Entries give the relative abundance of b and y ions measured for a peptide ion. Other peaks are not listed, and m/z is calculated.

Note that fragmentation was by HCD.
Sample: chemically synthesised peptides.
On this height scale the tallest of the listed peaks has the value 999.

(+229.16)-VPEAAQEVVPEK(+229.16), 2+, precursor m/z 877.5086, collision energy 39
329.239,969 [b1+]  376.276,470 [y1+]  426.291,20 [b2+]  505.318,50 [y2+]  555.334,120 [b3+]  602.371,999 [y3+]
626.371,90 [b4+]  697.408,60 [b5+]  701.440,180 [y4+]  800.508,50 [y5+]  825.467,50 [b6+]  929.551,30 [y6+]
954.509,140 [b7+]  1053.578,80 [b8+]  1057.609,20 [y7+]  1128.646,10 [y8+]  1152.646,40 [b9+]  1425.779,20 [y11+]

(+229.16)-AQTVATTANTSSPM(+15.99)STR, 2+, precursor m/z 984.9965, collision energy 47
175.119,569 [y1+]  276.167,360 [y2+]  301.207,999 [b1+]  363.199,260 [y3+]  429.266,919 [b2+]  530.314,909 [b3+]
629.382,569 [b4+]  700.419,400 [b5+]  801.467,170 [b6+]  902.514,100 [b7+]  973.552,50 [b8+]  1087.594,50 [b9+]

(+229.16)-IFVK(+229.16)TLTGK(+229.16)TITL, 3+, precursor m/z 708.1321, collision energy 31
132.102,20 [y1+]  233.150,60 [y2+]  343.254,579 [b1+]  473.828,340 [b4++]  481.808,40 [y7++]  490.323,180 [b2+]
524.352,440 [b5++]  580.894,959 [b6++]  589.391,140 [b3+]  631.418,999 [b7++]  659.929,80 [b8++]  767.503,240 [y10++]
804.539,40 [y5+]  817.037,220 [y11++]  838.558,60 [b9++]  861.561,220 [y6+]  889.081,40 [b10++]  890.571,659 [y12++]
962.608,380 [y7+]  1075.692,60 [y8+]  1176.740,100 [y9+]

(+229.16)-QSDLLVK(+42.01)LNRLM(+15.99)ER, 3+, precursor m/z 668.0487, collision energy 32
175.119,999 [y1+]  304.162,120 [y2+]  358.229,320 [b1+]  445.261,50 [b2+]  451.197,40 [y3+]  528.319,90 [b7++]
560.288,999 [b3+]  564.281,100 [y4+]  673.372,959 [b4+]  719.933,280 [b10++]  721.929,260 [y11++]  776.475,140 [b11++]
786.456,679 [b5+]  822.959,70 [y13++]  849.992,100 [b12++]  885.524,500 [b6+]  914.514,240 [b13++]  1055.630,140 [b7+]